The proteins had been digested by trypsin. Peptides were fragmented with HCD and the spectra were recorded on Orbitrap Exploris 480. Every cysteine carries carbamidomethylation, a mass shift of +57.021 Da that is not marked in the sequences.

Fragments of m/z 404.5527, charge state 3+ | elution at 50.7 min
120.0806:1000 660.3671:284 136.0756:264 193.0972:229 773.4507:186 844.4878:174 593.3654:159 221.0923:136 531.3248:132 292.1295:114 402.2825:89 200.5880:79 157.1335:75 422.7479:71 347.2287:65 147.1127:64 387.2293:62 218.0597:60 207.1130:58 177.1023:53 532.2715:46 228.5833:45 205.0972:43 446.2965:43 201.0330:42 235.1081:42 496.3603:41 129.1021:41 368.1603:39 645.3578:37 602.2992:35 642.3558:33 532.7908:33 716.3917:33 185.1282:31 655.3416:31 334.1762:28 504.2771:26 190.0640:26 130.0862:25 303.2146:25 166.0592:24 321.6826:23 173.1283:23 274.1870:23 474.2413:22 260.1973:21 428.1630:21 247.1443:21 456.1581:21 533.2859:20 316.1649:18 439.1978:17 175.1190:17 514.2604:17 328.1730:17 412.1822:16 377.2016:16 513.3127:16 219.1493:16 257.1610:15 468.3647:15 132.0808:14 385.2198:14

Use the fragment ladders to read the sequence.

The neutral mass calculated from the precursor m/z 404.5527 and charge 3+ is 1210.636 Da.

y ladder as read from the C-terminus, with water plus a proton (19.018) as the base:
y1 147.1127: +128.0949 = K
y2 303.2146: +156.1019 = R
y3 402.2825: +99.0679 = V
y4 531.3248: +129.0423 = E
y5 660.3671: +129.0423 = E
y6 773.4507: +113.0836 = L/I
y7 844.4878: +71.0371 = A
MH+ exceeds the last y ion by 367.16, corresponding to a gap, not read here

Starting from a proton (1.007), the b series reads from the N-terminus:
b2 205.0972: +204.0899 = a gap that fits F + G (order open)
b3 368.1603: +163.0631 = Y
b4 439.1978: +71.0375 = A

Result: (204.0899 Da)YALEEVRK, incomplete where a mass is shown. Read L as L or I.

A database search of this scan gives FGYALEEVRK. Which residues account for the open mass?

FG weighs 204.090, for the gap of 204.0899.
Its calculated mass is 1210.635 Da, and the precursor gives 1210.636.

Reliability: firm
Annotated peaks:
  120.0806 F immonium
  129.1021 y1-H2O
  130.0862 y1-NH3
  136.0756 Y immonium
  147.1127 y1
  157.1335 internal-AL-CO
  177.1023 a2
  185.1282 internal-AL
  193.0972 internal-GY-CO
  205.0972 b2
  207.1130 internal-YA-CO
  221.0923 internal-GY
  235.1081 internal-YA
  257.1610 y4-H2O++
  292.1295 internal-GYA
  303.2146 y2
  321.6826 y5-H2O++
  368.1603 b3
  385.2198 internal-EVR
  387.2293 y6++
  402.2825 y3
  422.7479 y7++
  439.1978 b4
  504.2771 y8++
  513.3127 y4-H2O
  514.2604 internal-EEVR
  531.3248 y4
  532.7908 y9++
  642.3558 y5-H2O
  660.3671 y5
  773.4507 y6
  844.4878 y7